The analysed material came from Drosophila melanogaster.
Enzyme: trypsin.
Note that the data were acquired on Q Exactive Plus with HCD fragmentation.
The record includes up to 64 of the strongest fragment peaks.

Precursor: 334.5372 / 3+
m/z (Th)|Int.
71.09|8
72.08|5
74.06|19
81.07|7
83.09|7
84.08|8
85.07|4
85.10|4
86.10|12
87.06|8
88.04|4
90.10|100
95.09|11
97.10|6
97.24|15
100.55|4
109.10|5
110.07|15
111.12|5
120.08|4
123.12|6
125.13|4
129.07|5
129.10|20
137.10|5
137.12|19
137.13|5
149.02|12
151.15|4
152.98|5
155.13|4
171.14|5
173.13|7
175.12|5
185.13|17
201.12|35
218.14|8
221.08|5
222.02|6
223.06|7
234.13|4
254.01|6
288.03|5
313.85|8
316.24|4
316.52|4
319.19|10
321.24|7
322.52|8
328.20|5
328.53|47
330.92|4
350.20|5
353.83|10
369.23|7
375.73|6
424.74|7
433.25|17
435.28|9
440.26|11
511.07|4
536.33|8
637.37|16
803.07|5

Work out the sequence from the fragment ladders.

The precursor is at m/z 334.5372, its charge is 3+, and its neutral mass is 1000.590 Da.

y ladder (C-terminus first), start = water + proton (19.018):
y1 185.13: +166.11 = R(+10.01)
y2 321.24: +136.11 = K(+8.01)
y3 435.28: +114.04 = N
y4 536.33: +101.05 = T
y5 637.37: +101.04 = T
From the final y ion to the whole peptide (MH+): 364.23 = a stretch of undetermined residues

Sequence with mass gaps: (364.23 Da)TTNK[+8.0142]R[+10.0083].

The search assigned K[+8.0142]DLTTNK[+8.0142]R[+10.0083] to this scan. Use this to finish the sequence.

K[+8.0142]DL accounts for the 364.23 gap (calc. 364.220).
Calculated mass 1000.588 Da; observed 1000.590 Da.

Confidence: secure, 99%
Labelled peaks:
185.13: y1
321.24: y2
435.28: y3
218.14: y3++
536.33: y4
637.37: y5
319.19: y5++
375.73: y6++
433.25: y7++
424.74: y7-NH3++
234.13: b2-H2O
328.53: precursor-H2O+++
74.06: imm(T)
86.10: imm(L/I)
87.06: imm(N)
88.04: imm(D)